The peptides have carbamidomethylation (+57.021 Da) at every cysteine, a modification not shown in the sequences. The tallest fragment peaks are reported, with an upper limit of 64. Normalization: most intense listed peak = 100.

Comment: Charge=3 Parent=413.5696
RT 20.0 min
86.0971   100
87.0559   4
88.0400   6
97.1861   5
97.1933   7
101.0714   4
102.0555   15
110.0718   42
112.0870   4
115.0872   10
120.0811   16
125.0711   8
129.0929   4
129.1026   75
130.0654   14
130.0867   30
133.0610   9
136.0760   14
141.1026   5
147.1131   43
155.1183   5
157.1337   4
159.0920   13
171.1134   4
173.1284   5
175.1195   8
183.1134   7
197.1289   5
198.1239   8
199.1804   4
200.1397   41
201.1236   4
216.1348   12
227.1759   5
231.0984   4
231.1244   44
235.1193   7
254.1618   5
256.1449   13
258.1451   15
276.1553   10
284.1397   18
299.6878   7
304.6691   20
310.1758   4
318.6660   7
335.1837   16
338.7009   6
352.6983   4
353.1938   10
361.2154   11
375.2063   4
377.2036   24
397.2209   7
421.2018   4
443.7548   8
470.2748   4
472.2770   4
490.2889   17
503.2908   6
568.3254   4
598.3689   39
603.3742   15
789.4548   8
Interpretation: SKHPWLLTEK
Confidence: 99%
Elemental formula: C58H91N15O15 | Error: +4.1 ppm | Share of listed intensity explained: 61% | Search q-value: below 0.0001 | Precursor neutral mass: 1237.687 Da
Peaks accounted for: 86.10 -> immonium L/I; 129.10 -> y1-H2O+; 147.11 -> y1+; 110.07 -> immonium H; 130.09 -> y1-NH3+; 377.20 -> y3+; 284.14 -> internal PW; 490.29 -> y4+; 335.18 -> b3-H2O+; 603.37 -> y5+; 102.06 -> immonium E; 258.15 -> y2-H2O+; 256.14 -> internal PW-CO; 159.09 -> immonium W; 216.13 -> b2+; 276.16 -> y2+; 353.19 -> b3+; 443.75 -> y7++; 789.45 -> y6+; 198.12 -> b2-H2O+; 397.22 -> internal PWL; 318.67 -> b5++; 235.12 -> internal HP; 227.18 -> internal LL; 375.21 -> b6++; 472.28 -> y4-H2O+; 199.18 -> internal LL-CO; 231.10 -> internal TE; 421.20 -> internal HPW

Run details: Digestion was done with trypsin. The experiment used Q Exactive HF as its mass spectrometer.